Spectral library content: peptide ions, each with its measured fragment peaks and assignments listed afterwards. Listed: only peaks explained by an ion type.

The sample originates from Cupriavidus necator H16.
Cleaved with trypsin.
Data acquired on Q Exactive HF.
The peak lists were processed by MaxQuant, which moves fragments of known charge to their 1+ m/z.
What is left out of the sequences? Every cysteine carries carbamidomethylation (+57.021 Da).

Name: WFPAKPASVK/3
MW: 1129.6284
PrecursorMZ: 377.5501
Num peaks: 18
120.081 264 imm(F)
129.102 999 y(1)-18
130.087 276 y(1)-17
147.113 237 y(1)
159.092 465 imm(W)
238.119 74 internal-PAS-18
246.181 50 y(2)
256.130 101 internal-PAS
297.192 72 internal-PAK
306.161 200 a(2)
333.215 79 y(3)
355.200 67 b(6)-18^2
399.251 33 y(8)^2
404.251 45 y(4)
483.294 38 y(5)-18
501.303 355 y(5)
629.396 52 y(6)
700.438 86 y(7)
Est. probability: 99%

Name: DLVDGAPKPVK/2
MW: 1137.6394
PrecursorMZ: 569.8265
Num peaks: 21
129.102 172 y(1)-18
130.087 69 y(1)-17
141.102 26 internal-AP-28
147.113 140 y(1)
169.097 33 internal-AP
169.134 48 internal-PV-28
187.108 35 internal-VD-28
197.128 40 internal-PV
201.123 999 a(2)
215.103 42 internal-VD
226.155 474 internal-PK
229.118 583 b(2)
244.094 31 internal-DGA
272.125 28 internal-VDG
325.223 35 y(3)-18
328.186 36 b(3)
343.234 173 y(3)
422.275 38 internal-PKPV
696.440 119 y(7)
811.468 263 y(8)
910.534 109 y(9)
Est. probability: 99%

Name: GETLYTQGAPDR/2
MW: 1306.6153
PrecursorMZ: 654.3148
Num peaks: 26
101.072 85 imm(Q)
102.056 82 imm(E)
136.076 453 imm(Y)
159.077 346 a(2)
175.119 600 y(1)
187.071 705 b(2)
187.144 372 internal-TL-28
213.087 87 internal-PD
215.140 172 internal-TL
230.114 88 internal-TQ
237.124 48 internal-YT-28
265.119 56 internal-YT
270.109 748 b(3)-18
288.119 726 b(3)
370.173 209 y(3)-17
373.209 72 a(4)
383.193 169 b(4)-18
387.199 424 y(3)
401.200 62 b(4)
458.234 70 y(4)
515.258 547 y(5)
643.320 272 y(6)
744.365 822 y(7)
889.411 100 y(8)-18
907.429 999 y(8)
1020.502 158 y(9)
Est. probability: 99%